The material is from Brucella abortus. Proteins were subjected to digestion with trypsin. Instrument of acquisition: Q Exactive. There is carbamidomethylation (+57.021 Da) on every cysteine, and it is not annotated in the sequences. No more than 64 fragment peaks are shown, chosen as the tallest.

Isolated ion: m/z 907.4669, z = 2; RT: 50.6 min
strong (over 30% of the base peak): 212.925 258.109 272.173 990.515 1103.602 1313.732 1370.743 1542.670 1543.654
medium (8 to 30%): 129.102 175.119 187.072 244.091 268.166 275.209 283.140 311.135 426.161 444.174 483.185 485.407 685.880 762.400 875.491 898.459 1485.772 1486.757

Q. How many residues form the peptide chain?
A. Residues: 18.

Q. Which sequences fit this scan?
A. EGAADGPLLDLSDDAVKK
Est. probability: 99%
Other contenders: none close

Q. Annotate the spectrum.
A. y1-18 at 129.102; b2 at 187.072; int. ADG at 244.091; b3 at 258.109; int. GPL at 268.166; y2 at 275.209; b4-18 at 311.135; b5-18 at 426.161; b5 at 444.174; b6-18 at 483.185; y13(2+) at 685.880; y7 at 762.400; y8 at 875.491; parent-18(2+) at 898.459; y9 at 990.515; y10 at 1103.602; y12 at 1313.732; y13 at 1370.743; y14 at 1485.772